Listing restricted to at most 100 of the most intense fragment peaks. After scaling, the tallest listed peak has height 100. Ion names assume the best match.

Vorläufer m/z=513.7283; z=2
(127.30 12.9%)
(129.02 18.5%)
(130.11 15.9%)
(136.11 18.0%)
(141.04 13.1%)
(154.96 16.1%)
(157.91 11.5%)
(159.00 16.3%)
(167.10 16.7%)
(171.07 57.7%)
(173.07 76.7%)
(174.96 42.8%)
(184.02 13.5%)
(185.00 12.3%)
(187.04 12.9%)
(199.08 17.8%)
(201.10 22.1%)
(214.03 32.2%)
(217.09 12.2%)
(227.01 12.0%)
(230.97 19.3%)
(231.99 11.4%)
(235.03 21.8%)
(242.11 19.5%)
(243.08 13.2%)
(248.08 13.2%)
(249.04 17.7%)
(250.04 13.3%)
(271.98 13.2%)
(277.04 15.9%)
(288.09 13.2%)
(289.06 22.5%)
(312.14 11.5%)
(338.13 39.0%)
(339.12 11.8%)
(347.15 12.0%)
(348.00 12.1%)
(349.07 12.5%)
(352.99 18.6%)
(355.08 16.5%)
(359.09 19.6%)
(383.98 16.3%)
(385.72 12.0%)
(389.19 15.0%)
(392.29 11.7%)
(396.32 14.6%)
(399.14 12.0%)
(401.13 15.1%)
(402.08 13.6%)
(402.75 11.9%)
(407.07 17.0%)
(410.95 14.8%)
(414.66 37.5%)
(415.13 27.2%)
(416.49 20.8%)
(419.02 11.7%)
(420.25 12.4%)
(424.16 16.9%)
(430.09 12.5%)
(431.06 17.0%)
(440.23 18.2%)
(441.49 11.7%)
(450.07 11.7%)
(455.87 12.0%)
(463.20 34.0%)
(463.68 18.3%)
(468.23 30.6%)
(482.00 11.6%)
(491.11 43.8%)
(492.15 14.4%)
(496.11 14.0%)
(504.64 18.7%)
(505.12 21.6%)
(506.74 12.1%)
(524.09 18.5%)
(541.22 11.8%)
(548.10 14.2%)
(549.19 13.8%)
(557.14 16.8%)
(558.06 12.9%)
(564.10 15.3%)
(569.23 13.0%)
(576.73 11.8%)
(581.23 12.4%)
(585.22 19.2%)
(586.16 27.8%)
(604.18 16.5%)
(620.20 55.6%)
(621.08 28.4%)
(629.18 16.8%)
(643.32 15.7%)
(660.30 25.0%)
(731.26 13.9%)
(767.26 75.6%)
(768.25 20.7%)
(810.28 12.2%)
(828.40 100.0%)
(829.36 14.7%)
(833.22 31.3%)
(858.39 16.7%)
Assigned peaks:
174.96,y1
289.06,y2
491.11,y4
620.20,y5
767.26,y6
407.07,b3
242.11,b2-H2O
504.64,precursor-H2O(2+)
492.15,y4 M+1
621.08,y5 M+1
768.25,y6 M+1
Call: QMFEAMNR
How sure: firm
Mods: none
Error: -0.2 ppm
Intensity explained: 18%
Backbone bonds with an ion: 5 of 7
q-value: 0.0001
Observed mass: 1025.442 Da
Order not shown by the fragments: Q1-M2, A5-M6

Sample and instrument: Biological source: Trichodesmium erythraeum IMS101. Trichodesmium erythraeum IMS101 was grown under replete, iron-limited, phosphorus-limited and Fe/P co-limited conditions. Cell lines had been selected under 380 or 750 ppm CO2 for about 7 years. The study compares label-free proteomes across nutrient and CO2 treatments with three biological replicates each. Experimental condition: strain: IMS101. The digest was prepared with trypsin. Run on Orbitrap Fusion. Low-resolution MS/MS; allow 0.5 m/z on fragment masses.